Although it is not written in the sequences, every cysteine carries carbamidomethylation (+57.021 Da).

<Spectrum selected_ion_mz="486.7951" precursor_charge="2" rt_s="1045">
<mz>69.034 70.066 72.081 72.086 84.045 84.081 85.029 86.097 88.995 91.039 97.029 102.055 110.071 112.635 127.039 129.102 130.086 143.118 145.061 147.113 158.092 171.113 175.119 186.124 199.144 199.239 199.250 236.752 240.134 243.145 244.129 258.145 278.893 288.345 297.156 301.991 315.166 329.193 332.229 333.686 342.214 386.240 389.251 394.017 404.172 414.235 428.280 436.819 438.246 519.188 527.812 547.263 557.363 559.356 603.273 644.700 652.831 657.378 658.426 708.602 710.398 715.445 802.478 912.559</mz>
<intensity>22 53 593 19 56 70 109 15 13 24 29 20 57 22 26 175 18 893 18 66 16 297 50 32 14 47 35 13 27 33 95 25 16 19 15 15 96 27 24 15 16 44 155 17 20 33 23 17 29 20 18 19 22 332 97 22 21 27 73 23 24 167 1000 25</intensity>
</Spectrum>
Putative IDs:
1. AVSGVAVGGKK: 0.99
Modifications: none
Calculated monoisotopic mass: 971.5764 Da
Matched intensity: 79%
Cleavages seen: 7 of 10
Residues the ladder does not order: A1-V2, A6-V7, G9-K10
Ion assignments:
147.113  y1
332.229  y3
389.251  y4
559.356  y6
658.426  y7
715.445  y8
802.478  y9
171.113  b2
258.145  b3
315.166  b4
414.235  b5
129.102  y1-H2O
130.086  y1-NH3
240.134  b3-H2O
297.156  b4-H2O
143.118  a2
386.240  a5
145.061  int SG
186.124  int GK
243.145  int GGK
244.129  int VSG
342.214  int VGGK
72.081  imm. V
84.081  imm. K-NH3

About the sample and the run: The sample comes from Schistosoma mansoni. Recorded for this sample: material: esophageal fragment; time: adult, 45 days after mouse infection. Digested with trypsin.